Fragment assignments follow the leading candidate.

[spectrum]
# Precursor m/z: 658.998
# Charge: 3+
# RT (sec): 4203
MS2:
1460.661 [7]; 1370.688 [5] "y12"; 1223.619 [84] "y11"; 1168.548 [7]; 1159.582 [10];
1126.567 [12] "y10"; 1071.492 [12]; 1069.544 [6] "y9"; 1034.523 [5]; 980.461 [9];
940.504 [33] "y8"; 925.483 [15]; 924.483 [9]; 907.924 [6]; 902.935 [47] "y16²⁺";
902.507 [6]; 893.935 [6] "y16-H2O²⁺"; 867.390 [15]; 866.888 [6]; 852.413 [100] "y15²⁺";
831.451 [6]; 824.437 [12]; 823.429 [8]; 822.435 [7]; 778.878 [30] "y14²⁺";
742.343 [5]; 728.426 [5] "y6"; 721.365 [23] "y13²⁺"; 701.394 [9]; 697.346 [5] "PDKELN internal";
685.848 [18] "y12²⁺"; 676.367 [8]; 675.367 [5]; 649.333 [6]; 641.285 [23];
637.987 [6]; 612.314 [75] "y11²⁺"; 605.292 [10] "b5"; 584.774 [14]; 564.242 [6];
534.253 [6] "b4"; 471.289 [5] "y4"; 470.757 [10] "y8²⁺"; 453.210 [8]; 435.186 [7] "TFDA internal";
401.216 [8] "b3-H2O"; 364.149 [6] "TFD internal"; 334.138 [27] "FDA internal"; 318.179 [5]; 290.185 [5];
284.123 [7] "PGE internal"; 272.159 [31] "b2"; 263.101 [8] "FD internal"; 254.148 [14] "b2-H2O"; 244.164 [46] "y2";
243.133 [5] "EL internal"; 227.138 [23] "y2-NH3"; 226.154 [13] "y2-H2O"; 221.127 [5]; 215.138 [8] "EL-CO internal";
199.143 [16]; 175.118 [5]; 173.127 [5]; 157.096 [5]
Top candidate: [+57.0215]-ITFDAFPGEPDKELNPK
Estimated probability: 80%
Precursor neutral mass: 1973.972 Da

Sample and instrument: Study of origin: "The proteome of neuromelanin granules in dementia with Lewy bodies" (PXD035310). Species: Homo sapiens. Proteins were proteolysed with trypsin. Recorded with HCD fragmentation (instrument: Orbitrap Fusion Lumos).